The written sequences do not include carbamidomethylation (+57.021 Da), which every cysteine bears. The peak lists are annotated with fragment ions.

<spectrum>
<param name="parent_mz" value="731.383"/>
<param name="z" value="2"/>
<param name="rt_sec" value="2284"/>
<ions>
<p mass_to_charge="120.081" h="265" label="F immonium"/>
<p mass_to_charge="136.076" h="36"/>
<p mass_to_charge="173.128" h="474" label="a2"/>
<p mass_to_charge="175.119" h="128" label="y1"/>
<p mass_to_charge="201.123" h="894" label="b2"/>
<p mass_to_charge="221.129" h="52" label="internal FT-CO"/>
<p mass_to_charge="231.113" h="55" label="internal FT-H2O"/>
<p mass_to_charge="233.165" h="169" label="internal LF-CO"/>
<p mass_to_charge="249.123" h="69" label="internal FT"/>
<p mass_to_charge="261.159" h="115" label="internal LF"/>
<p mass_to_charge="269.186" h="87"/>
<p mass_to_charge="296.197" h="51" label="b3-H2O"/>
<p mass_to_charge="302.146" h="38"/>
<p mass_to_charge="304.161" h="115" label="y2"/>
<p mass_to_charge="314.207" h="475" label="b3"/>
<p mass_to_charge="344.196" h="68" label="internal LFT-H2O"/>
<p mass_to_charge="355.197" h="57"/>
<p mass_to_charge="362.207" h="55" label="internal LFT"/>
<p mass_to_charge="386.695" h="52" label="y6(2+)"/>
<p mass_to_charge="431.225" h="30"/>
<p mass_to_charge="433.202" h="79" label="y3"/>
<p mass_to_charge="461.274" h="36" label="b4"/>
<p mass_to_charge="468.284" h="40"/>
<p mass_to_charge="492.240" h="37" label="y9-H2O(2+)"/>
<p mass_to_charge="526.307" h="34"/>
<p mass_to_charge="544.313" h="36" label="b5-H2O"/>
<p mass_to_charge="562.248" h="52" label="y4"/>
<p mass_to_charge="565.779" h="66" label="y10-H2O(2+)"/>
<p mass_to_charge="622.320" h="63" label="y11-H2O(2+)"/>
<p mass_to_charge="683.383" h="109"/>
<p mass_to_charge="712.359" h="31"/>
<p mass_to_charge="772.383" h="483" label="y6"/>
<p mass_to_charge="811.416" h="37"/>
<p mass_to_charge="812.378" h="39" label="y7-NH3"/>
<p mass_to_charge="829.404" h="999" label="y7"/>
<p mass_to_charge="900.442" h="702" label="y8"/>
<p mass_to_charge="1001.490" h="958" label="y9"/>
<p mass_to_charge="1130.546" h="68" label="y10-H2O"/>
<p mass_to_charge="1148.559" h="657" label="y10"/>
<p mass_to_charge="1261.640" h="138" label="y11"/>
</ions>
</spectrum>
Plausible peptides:
1. SLLFTAGPLEEER, 99%
Modifications: none
Matched intensity: 94%
Protein match: Biliverdin reductase A (BLVRA, P53004)
Protein positions: 149-161
Organism: Homo sapiens
Order not fixed by the main ion series: S1-L2, P8-L9

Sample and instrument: Organism: Homo sapiens. Sample details: run type: fraction series; strain: Hep3B; material: cells; health: hepatocellular carcinoma; method: Q Exactive, data-dependent LC-MS/MS; fraction: fraction 5. Acquired with HCD fragmentation.